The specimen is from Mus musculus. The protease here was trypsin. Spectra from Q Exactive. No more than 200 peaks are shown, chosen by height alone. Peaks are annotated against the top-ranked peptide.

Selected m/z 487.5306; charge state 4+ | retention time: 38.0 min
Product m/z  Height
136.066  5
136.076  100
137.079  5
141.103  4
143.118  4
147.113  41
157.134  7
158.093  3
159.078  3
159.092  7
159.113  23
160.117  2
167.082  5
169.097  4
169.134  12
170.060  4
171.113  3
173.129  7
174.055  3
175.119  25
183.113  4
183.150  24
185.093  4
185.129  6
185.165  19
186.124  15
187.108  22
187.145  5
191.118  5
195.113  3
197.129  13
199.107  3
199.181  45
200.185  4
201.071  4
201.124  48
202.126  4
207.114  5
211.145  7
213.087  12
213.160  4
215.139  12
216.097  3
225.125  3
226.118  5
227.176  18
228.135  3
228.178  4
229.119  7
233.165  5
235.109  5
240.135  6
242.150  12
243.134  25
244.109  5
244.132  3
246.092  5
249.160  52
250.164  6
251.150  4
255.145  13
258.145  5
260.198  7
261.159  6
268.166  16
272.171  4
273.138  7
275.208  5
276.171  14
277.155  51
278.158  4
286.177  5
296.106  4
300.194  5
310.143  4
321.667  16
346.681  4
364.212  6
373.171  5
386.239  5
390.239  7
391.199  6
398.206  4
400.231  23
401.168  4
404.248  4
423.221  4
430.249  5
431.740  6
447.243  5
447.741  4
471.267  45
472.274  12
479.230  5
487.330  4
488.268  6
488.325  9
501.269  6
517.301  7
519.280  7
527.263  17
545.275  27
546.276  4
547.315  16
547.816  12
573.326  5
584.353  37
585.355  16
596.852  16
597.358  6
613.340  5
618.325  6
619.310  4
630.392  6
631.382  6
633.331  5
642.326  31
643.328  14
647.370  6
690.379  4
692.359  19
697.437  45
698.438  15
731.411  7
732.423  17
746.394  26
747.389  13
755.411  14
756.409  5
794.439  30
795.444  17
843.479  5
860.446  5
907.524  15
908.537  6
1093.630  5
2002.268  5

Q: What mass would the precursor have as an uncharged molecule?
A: Neutral mass: 1946.093 Da; formula: (m/z − 1.00728) × 4.

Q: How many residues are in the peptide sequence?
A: Residues: 17.

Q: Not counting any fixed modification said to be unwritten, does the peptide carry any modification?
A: None to report.

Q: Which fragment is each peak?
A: 147.11 y1, 275.21 y2, 404.25 y3, 519.28 y4, 647.37 y5, 794.44 y6, 907.52 y7, 1093.63 y9, 547.32 y9(2+), 596.85 y10(2+), 430.25 b4, 545.28 b5, 273.14 b5(2+), 642.33 b6, 321.67 b6(2+), 755.41 b7, 471.27 b9(2+), 386.24 y3-18, 501.27 y4-18, 158.09 b3-18(2+), 207.11 b4-17(2+), 527.26 b5-18, 268.17 internal VSV-18, 286.18 internal VSV, 300.19 internal IVS, 310.14 internal PDP, 373.17 internal KDE, 391.20 internal FKD, 398.21 internal GKPD, 423.22 internal PDPI, 488.33 internal VIFK, 546.28 b5 M+1, 547.82 y9(2+) M+1, 597.36 y10(2+) M+1, 643.33 b6 M+1, 756.41 b7 M+1, 795.44 y6 M+1

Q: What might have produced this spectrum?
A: FGKPDPIVSVIFKDEKK
Match confidence: 0.99

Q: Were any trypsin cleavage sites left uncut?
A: 2, C-terminal to K13 and K16.

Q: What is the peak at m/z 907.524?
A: Identity of m/z 907.524: y7 - the last 7 residues (IFKDEKK), charge 1+.

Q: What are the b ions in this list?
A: b4, b5, b6, b7 and b9.